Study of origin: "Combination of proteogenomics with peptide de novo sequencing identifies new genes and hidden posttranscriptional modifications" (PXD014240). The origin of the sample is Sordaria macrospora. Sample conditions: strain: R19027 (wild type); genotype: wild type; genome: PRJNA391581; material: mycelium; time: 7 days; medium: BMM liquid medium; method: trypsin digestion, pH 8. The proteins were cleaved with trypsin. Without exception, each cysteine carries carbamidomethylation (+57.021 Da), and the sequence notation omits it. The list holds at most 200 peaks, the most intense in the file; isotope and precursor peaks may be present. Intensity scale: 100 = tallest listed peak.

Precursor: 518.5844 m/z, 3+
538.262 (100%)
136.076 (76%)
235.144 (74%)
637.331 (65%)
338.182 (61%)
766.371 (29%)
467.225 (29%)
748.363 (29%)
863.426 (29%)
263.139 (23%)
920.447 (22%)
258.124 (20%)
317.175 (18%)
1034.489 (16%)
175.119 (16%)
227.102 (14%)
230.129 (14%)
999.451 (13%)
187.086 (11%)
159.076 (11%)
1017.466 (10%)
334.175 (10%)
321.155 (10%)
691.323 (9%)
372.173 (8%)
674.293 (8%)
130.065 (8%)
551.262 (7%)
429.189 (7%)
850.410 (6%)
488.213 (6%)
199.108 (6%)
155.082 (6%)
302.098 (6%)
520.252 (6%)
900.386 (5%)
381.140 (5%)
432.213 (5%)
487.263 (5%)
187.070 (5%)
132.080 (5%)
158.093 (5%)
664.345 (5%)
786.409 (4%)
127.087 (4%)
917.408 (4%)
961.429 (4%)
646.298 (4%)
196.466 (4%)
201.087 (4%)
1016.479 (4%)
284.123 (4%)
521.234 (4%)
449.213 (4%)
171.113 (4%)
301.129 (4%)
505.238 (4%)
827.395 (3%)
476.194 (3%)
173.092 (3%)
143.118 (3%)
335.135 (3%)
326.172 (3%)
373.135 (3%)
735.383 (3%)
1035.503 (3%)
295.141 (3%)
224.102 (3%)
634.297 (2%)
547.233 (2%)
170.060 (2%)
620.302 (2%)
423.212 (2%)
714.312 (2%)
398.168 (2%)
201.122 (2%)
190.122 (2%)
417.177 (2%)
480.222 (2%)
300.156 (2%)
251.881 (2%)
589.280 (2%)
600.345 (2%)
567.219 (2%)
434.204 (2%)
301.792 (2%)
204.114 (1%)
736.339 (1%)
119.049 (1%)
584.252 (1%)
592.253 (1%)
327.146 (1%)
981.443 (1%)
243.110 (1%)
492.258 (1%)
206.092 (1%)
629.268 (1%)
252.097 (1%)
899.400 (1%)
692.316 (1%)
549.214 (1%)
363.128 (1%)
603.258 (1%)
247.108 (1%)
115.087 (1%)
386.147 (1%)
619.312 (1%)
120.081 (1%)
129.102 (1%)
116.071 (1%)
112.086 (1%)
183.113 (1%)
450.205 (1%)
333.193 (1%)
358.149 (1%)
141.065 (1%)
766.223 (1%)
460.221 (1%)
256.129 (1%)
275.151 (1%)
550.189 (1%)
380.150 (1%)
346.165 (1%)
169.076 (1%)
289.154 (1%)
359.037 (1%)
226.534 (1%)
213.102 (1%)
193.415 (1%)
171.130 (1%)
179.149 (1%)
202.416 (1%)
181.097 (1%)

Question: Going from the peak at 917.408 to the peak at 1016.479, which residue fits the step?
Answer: The step is 99.071; valine (V) has residue mass 99.068 and matches it.

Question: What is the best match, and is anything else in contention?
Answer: YVAWNGPEVAEYR
Certainty: confident, 99%

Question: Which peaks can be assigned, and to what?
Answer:
y4: 538.262
Imm-Y: 136.076
a2: 235.144
y5: 637.331
y2: 338.182
y6: 766.371
y3: 467.225
y6-H2O: 748.363
y7: 863.426
b2: 263.139
y8: 920.447
int. AW: 258.124
y9: 1034.489
y1: 175.119
int. PE: 227.102
int. AW-CO: 230.129
b9-NH3: 999.451
y9-NH3: 1017.466
b3: 334.175
y2-NH3: 321.155
b6: 691.323
b6-NH3: 674.293
int. AWNG: 429.189
int. PE-CO: 199.108
int. GP: 155.082
b4: 520.252
b8-NH3: 900.386
y7++: 432.213
y1-NH3: 158.093
int. GP-CO: 127.087
b8: 917.408
y11++: 646.298
int. AE: 201.087
b9: 1016.479
int. GPE: 284.123
y4-NH3: 521.234
y3-H2O: 449.213
int. VA: 171.113
int. WN: 301.129
int. AE-CO: 173.092
int. VA-CO: 143.118
int. PEV: 326.172
b5: 634.297
y5-NH3: 620.302
y7-H2O++: 423.212
int. NGPE: 398.168
int. EVA: 300.156
a4: 492.258
b8-H2O: 899.400
y5-H2O: 619.312
Imm-R-NH3: 112.086
int. WNG: 358.149